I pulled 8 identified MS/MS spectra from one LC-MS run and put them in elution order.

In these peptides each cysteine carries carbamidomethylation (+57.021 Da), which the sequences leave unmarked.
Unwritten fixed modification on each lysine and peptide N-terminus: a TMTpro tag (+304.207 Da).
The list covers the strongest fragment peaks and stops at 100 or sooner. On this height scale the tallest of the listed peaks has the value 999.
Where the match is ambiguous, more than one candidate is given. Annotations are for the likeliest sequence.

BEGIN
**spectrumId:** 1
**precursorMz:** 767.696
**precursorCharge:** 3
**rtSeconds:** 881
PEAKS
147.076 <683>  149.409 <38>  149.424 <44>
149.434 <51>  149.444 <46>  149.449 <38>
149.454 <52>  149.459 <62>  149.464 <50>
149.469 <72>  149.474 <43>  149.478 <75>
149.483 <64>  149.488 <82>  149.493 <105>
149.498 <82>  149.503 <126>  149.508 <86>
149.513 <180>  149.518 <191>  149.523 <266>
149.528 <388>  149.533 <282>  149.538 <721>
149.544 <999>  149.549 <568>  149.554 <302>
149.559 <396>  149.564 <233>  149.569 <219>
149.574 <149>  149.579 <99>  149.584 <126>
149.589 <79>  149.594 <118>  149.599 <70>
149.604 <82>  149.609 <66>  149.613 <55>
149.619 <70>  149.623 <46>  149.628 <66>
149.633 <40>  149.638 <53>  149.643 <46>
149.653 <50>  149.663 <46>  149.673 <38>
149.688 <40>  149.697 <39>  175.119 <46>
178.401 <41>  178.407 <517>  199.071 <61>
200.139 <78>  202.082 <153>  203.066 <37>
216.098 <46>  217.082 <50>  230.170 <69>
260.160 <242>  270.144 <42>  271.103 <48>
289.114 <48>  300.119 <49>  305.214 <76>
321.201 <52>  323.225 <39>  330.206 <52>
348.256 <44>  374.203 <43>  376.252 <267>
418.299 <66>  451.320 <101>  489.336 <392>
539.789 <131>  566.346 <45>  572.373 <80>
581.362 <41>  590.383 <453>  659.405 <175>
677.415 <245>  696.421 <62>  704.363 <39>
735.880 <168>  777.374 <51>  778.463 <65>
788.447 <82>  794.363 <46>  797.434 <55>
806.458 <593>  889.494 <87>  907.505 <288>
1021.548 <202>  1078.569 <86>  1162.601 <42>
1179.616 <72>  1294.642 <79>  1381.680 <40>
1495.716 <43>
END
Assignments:
147.076 y1+ +Q
260.160 y2+ +I
374.203 y3+ +N
376.252 b1+ +A
489.336 b2+ +L
590.383 b3+ +T
677.415 b4+ +S
806.458 b5+ +E
907.505 b6+ +T
1021.548 b7+ +N
1078.569 b8+ +G
1179.616 b9+ +T
1294.642 b10+ +D
1381.680 b11+ +S
1495.716 b12+ +N
572.373 b3-H2O+
659.405 b4-H2O+
788.447 b5-H2O+
889.494 b6-H2O+
1162.601 b9-NH3+
348.256 a1+
778.463 a5+
271.103 SNS-H2O internal
289.114 SNS internal
305.214 intact tag
Top hit: ALTSETNGTDSNGSNSSNIQ
Confidence in the match: 0.99
Monoisotopic mass: 2300.0689 Da; Backbone bonds with an ion: 15 of 19; Protein: Protein phosphatase 3 catalytic subunit alpha (PPP3CA, Q08209); Taxon: Homo sapiens

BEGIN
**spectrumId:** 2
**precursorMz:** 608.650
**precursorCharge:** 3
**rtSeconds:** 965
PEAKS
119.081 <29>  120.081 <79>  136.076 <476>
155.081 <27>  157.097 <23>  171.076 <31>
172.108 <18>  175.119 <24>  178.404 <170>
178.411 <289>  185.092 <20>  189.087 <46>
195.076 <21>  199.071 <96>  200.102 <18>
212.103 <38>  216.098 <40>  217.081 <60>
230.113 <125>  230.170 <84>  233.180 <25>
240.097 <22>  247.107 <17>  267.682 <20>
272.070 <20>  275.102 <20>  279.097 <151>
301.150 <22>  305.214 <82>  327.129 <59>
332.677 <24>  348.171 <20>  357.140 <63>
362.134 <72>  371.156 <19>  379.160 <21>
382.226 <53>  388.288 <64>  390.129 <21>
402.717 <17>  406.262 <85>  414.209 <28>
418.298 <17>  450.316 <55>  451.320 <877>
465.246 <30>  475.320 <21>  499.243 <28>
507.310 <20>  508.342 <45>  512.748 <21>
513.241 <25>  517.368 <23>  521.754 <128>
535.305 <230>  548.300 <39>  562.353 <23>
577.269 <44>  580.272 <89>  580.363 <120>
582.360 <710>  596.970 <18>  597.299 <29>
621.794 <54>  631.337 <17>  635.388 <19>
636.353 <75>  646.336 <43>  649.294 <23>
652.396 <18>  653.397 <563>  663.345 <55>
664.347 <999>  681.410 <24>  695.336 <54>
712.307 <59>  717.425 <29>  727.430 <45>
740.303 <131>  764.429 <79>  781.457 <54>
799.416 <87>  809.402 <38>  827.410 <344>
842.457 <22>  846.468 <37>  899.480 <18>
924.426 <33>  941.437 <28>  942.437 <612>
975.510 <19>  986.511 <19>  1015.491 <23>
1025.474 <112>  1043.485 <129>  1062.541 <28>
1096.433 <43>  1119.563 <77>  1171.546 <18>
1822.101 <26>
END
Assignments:
451.320 y1+ +K
582.360 y2+ +M
653.397 y3+ +A
781.457 y4+ +Q
406.262 b1+ +T
535.305 b2+ +E
664.347 b3+ +E
827.410 b4+ +Y
942.437 b5+ +D
1043.485 b6+ +T
1171.546 b7+ +Q
635.388 y3-H2O+
764.429 y4-NH3+
646.336 b3-H2O+
809.402 b4-H2O+
924.426 b5-H2O+
1025.474 b6-H2O+
507.310 a2+
636.353 a3+
799.416 a4+
1015.491 a6+
172.108 QA-CO internal
189.087 DT-CO internal
199.071 DT-H2O internal
200.102 QA internal
212.103 TQ-H2O internal
217.081 DT internal
230.113 TQ internal
279.097 YD internal
301.150 TQA internal
136.076 immonium Y
305.214 intact tag
Top hit: TEEYDTQAMK
Confidence in the match: 0.99
Monoisotopic mass: 1822.9268 Da; Backbone bonds with an ion: 9 of 9; Protein: Lipid scramblase CLPTM1L (CLPTM1L, Q96KA5); Taxon: Homo sapiens

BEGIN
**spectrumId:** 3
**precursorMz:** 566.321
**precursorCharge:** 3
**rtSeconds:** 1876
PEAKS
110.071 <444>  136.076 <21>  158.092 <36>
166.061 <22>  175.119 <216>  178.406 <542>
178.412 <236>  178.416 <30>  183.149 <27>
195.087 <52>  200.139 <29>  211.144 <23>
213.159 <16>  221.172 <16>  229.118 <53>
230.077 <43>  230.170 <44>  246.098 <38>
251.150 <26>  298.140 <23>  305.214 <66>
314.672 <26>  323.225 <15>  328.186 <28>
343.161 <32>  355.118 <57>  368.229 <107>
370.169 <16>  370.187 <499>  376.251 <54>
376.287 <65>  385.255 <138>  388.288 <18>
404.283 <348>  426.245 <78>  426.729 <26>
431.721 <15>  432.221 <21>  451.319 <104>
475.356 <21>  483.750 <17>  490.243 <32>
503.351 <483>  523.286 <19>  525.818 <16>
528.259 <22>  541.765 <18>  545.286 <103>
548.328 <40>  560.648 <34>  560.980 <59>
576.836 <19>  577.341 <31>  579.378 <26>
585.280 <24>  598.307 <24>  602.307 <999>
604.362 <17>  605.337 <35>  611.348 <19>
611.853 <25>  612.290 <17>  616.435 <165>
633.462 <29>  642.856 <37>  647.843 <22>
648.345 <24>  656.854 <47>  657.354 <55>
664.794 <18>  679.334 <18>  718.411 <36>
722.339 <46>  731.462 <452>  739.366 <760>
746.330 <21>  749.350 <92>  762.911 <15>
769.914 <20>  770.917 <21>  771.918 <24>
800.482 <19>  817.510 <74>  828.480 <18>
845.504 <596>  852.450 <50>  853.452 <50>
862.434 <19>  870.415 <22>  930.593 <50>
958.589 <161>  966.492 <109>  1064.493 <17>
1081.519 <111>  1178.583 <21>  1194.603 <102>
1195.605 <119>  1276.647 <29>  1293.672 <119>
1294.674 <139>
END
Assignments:
175.119 y1+ +R
385.255 y3+ +PL
545.286 y4+ +C
602.307 y5+ +G
739.366 y6+ +H
370.187 y6++
852.450 y7+ +I
426.729 y7++
966.492 y8+ +N
483.750 y8++
1081.519 y9+ +D
1194.603 y10+ +L
1293.672 y11+ +V
404.283 b1+ +V
503.351 b2+ +V
616.435 b3+ +L
731.462 b4+ +D
845.504 b5+ +N
958.589 b6+ +I
548.328 b7++ +H
576.836 b8++ +G
656.854 b9++ +C
158.092 y1-NH3+
368.229 y3-NH3+
528.259 y4-NH3+
585.280 y5-NH3+
722.339 y6-NH3+
1064.493 y9-NH3+
1276.647 y11-NH3+
828.480 b5-NH3+
647.843 b9-H2O++
648.345 b9-NH3++
376.287 a1+
475.356 a2+
817.510 a5+
930.593 a6+
560.648 precursor-NH3+++
183.149 PL-CO internal
195.087 HG internal
211.144 PL internal
213.159 VL internal
229.118 LD internal
230.077 DN internal
251.150 IH internal
328.186 VLD internal
343.161 LDN internal
355.118 HGC internal
110.071 immonium H
305.214 intact tag
560.980 precursor-NH3+++ 13C
657.354 b9++ 13C
853.452 y7+ 13C
1195.605 y10+ 13C
1294.674 y11+ 13C
Top hit: VVLDNIHGCPLR
Confidence in the match: 0.99
Monoisotopic mass: 1695.9415 Da; Backbone bonds with an ion: 10 of 11; Protein: FAST kinase domain-containing protein 2, mitochondrial (FASTKD2, Q9NYY8); Taxon: Homo sapiens

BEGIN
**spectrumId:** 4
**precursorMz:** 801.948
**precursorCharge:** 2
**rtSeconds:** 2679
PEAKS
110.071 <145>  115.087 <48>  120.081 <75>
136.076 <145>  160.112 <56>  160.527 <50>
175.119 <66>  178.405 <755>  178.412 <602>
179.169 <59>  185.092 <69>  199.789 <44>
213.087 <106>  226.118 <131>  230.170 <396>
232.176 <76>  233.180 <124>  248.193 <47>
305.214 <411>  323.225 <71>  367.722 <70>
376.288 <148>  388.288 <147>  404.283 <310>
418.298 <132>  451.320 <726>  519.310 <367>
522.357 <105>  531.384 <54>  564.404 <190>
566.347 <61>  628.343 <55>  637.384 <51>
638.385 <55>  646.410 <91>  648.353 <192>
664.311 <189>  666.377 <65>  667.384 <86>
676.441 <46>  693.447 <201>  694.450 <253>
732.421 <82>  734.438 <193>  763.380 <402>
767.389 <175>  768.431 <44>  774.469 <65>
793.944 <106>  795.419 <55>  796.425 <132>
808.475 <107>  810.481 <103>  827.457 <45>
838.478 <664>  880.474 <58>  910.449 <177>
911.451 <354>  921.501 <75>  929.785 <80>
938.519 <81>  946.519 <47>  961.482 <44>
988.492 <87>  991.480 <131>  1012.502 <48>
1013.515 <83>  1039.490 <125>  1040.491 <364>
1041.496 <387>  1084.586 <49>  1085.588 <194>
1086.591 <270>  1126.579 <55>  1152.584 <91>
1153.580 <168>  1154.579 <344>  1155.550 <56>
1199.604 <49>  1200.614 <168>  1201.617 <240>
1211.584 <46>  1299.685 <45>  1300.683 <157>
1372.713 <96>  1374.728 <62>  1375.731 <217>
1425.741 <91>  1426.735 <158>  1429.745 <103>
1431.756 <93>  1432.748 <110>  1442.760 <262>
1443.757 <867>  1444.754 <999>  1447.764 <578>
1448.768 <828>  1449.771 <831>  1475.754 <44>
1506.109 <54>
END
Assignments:
451.320 y1+ +K
564.404 y2+ +I
693.447 y3+ +E
808.475 y4+ +D
1084.586 y6+ +FE
1199.604 y7+ +D
404.283 b1+ +V
519.310 b2+ +D
666.377 b3+ +F
795.419 b4+ +E
910.449 b5+ +D
1039.490 b6+ +E
1152.584 b7+ +I
376.288 a1+
638.385 a3+
120.081 immonium F
305.214 intact tag
Top hit: VDFEDEIK
Confidence in the match: 0.90
Monoisotopic mass: 1601.8798 Da; Backbone bonds with an ion: 7 of 7; Protein: WD repeat-containing protein 48 (WDR48, Q8TAF3); Taxon: Homo sapiens

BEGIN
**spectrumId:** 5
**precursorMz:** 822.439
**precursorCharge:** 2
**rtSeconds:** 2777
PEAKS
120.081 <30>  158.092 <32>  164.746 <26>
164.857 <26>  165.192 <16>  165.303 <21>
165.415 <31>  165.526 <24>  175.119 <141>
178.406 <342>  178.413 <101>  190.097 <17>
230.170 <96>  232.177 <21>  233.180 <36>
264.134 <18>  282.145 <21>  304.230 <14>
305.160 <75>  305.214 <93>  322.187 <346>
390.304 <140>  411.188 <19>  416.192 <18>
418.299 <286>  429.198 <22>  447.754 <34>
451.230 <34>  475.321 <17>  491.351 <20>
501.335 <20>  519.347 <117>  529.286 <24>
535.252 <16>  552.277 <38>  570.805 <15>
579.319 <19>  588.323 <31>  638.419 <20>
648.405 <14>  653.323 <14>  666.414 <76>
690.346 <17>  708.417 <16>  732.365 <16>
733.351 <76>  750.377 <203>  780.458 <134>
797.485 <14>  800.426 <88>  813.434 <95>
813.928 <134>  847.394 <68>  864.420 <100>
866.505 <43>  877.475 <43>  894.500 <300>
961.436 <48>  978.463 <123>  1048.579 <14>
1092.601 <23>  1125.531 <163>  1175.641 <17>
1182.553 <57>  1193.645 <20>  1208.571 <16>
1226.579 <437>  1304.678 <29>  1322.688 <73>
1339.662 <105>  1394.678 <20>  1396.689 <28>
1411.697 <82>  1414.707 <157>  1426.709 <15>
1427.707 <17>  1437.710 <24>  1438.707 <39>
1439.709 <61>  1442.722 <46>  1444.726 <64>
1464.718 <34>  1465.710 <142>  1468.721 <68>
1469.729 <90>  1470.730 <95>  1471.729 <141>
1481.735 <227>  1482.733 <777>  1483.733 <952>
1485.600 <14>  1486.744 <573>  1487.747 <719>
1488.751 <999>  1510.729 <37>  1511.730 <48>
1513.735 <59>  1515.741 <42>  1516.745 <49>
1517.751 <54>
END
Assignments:
175.119 y1+ +R
322.187 y2+ +F
451.230 y3+ +E
552.277 y4+ +T
653.323 y5+ +T
750.377 y6+ +P
864.420 y7+ +N
978.463 y8+ +N
1125.531 y9+ +F
1226.579 y10+ +T
418.299 b1+ +L
519.347 b2+ +T
666.414 b3+ +F
780.458 b4+ +N
894.500 b5+ +N
1092.601 b7+ +PT
1193.645 b8+ +T
1322.688 b9+ +E
158.092 y1-NH3+
305.160 y2-NH3+
535.252 y4-NH3+
732.365 y6-H2O+
733.351 y6-NH3+
847.394 y7-NH3+
961.436 y8-NH3+
1208.571 y10-H2O+
501.335 b2-H2O+
648.405 b3-H2O+
877.475 b5-NH3+
1175.641 b8-H2O+
1304.678 b9-H2O+
390.304 a1+
491.351 a2+
638.419 a3+
866.505 a5+
813.434 precursor-H2O++
813.928 precursor-NH3++
429.198 PTTE internal
120.081 immonium F
305.214 intact tag
Top hit: LTFNNPTTEFR
Confidence in the match: 0.99
Monoisotopic mass: 1642.8640 Da; Backbone bonds with an ion: 10 of 10; Protein: Protein ENL (MLLT1, Q03111); Taxon: Homo sapiens

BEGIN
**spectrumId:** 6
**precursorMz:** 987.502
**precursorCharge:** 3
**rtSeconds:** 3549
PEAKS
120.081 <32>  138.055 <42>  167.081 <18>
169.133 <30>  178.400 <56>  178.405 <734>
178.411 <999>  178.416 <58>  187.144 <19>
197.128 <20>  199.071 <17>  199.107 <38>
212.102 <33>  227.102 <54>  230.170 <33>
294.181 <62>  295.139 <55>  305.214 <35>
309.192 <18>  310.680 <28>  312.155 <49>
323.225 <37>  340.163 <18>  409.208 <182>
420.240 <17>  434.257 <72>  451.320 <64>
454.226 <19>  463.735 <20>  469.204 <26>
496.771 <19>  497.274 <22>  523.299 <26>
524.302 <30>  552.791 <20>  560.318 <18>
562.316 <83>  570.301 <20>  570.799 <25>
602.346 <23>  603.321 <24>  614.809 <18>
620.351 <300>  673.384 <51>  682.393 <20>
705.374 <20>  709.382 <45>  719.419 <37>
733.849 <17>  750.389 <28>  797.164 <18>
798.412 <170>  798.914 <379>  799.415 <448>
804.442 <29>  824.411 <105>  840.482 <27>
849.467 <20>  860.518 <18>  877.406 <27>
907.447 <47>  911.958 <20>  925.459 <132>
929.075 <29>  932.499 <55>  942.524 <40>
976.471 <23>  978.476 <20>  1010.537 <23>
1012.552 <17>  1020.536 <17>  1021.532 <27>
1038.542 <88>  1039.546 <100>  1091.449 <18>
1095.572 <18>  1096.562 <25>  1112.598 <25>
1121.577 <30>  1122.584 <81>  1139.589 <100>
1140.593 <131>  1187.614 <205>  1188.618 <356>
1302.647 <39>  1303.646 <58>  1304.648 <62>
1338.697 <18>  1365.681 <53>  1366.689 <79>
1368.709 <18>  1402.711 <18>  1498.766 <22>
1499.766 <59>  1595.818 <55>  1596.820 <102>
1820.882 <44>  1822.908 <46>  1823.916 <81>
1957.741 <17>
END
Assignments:
523.299 y5+
620.351 y6+ +P
310.680 y6++
719.419 y7+ +V
1187.614 y11+
1302.647 y12+ +D
1498.766 y14+ +PV
1595.818 y15+ +P
798.412 y15++
434.257 b1+ +E
562.316 b2+ +Q
709.382 b3+ +F
824.411 b4+ +D
925.459 b5+ +T
1038.542 b6+ +L
1139.589 b7+ +T
1365.681 b9+ +PE
603.321 y6-NH3+
907.447 b5-H2O+
1020.536 b6-H2O+
1121.577 b7-H2O+
294.181 PPV internal
312.155 PVD internal
340.163 PNQ internal
409.208 PPVD internal
454.226 QEVP internal
469.204 PNQE internal
120.081 immonium F
305.214 intact tag
1039.546 b6+ 13C
1140.593 b7+ 13C
1303.646 y12+ 13C
1304.648 y12+ 13C2
1366.689 b9+ 13C
1596.820 y15+ 13C
Top hit: EQFDTLTPEPPVDPNQEVPPGPPR
Confidence in the match: 0.99
Monoisotopic mass: 2959.4888 Da; Backbone bonds with an ion: 14 of 23; Protein: La-related protein 1 (LARP1, Q6PKG0); Taxon: Homo sapiens

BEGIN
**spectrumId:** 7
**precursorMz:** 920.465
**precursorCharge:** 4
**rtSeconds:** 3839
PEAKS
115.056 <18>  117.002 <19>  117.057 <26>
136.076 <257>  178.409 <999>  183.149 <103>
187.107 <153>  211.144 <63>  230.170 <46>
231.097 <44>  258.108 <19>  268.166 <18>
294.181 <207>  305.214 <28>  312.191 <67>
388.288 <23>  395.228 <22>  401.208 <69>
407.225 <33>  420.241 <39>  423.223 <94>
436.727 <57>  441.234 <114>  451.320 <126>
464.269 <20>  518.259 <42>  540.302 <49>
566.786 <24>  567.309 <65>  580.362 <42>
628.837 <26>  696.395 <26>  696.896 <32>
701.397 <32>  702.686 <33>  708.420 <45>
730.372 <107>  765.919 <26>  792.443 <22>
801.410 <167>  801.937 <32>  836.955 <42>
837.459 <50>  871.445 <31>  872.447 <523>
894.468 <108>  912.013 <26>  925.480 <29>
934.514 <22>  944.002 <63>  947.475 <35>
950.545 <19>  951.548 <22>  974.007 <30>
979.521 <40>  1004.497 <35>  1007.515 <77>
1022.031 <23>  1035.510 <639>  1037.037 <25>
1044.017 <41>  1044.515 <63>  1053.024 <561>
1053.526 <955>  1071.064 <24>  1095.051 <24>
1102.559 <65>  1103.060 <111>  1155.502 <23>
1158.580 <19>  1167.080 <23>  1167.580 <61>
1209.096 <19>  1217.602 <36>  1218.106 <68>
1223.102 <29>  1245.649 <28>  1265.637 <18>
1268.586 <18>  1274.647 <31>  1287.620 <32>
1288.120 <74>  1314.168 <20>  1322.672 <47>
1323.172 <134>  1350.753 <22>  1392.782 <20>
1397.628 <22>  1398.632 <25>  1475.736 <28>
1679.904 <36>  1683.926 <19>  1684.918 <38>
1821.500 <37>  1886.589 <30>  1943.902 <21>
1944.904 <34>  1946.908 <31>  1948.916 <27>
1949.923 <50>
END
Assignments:
451.320 y1+ +K
580.362 y2+ +E
708.420 y3+ +Q
837.459 y4+ +E
950.545 y5+ +L
696.395 y9++
947.475 y14++
1004.497 y15++ +N
1053.024 y16++ +P
1102.559 y17++ +V
1167.080 y18++ +E
1217.602 y19++ +T
1322.672 y21++ +PL
420.241 b1+ +D
567.309 b2+ +F
730.372 b3+ +Y
801.410 b4+ +A
872.447 b5+ +A
1035.510 b6+ +Y
1245.649 b8+ +PL
1475.736 b10+ +TE
1044.017 y16-H2O++
1044.515 y16-NH3++
1209.096 y19-NH3++
1265.637 y20-NH3++
1314.168 y21-NH3++
1007.515 a6+
294.181 PLT-H2O internal
312.191 PLT internal
441.234 PLTE internal
540.302 PLTEV internal
136.076 immonium Y
305.214 intact tag
696.896 y9++ 13C
951.548 y5+ 13C
1053.526 y16++ 13C
1103.060 y17++ 13C
1167.580 y18++ 13C
1218.106 y19++ 13C
1323.172 y21++ 13C
Top hit: DFYAAYPLTEVPNGSNEDRGEVLEQEK
Confidence in the match: 0.99
Monoisotopic mass: 3677.8346 Da; Backbone bonds with an ion: 18 of 26; Protein: Polycomb group RING finger protein 2 (PCGF2, P35227); Taxon: Homo sapiens

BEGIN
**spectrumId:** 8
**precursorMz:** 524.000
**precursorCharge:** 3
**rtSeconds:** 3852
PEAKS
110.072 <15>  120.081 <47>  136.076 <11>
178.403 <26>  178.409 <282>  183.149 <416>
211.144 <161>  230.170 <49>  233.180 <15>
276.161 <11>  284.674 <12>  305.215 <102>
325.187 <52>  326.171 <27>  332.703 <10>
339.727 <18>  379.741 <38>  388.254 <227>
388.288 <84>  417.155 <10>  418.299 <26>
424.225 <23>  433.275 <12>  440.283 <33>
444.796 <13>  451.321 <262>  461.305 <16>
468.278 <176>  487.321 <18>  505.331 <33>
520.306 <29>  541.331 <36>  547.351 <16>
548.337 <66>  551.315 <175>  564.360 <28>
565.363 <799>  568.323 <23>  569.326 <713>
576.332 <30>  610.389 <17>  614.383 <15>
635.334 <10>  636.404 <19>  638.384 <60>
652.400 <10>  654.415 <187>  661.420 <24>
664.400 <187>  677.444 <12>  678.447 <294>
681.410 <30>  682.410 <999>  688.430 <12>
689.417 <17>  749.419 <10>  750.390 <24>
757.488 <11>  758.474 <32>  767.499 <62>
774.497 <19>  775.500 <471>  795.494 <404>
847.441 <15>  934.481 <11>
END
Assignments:
451.321 y1+ +K
565.363 y2+ +N
678.447 y3+ +L
339.727 y3++
775.500 y4+ +P
388.254 y4++
444.796 y5++ +I
468.278 b1+ +Y
569.326 b2+ +T
682.410 b3+ +I
795.494 b4+ +I
547.351 y2-H2O+
548.337 y2-NH3+
661.420 y3-NH3+
757.488 y4-H2O+
758.474 y4-NH3+
379.741 y4-NH3++
551.315 b2-H2O+
664.400 b3-H2O+
440.283 a1+
541.331 a2+
654.415 a3+
767.499 a4+
183.149 IP-CO internal
211.144 IP internal
325.187 PLN internal
136.076 immonium Y
305.215 intact tag
Top hit: YTIIPLNK
Confidence in the match: 0.99
Monoisotopic mass: 1568.9787 Da; Backbone bonds with an ion: 7 of 7; Protein: Structural maintenance of chromosomes protein 2 (SMC2, O95347); Taxon: Homo sapiens

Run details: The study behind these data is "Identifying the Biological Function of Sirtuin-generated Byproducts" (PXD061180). Organism: Homo sapiens. Conditions of this sample: strain: HCT116; material: cell lysate; extract: soluble fraction after 48-58 °C heat gradient; multiplexed treatments: water control, O-acetyl-ADP-ribose, ADP-ribose, nicotinamide, NAD, AMP (1 mM each). Digest: trypsin. MS2 spectra: HCD, acquired on Orbitrap Fusion Lumos.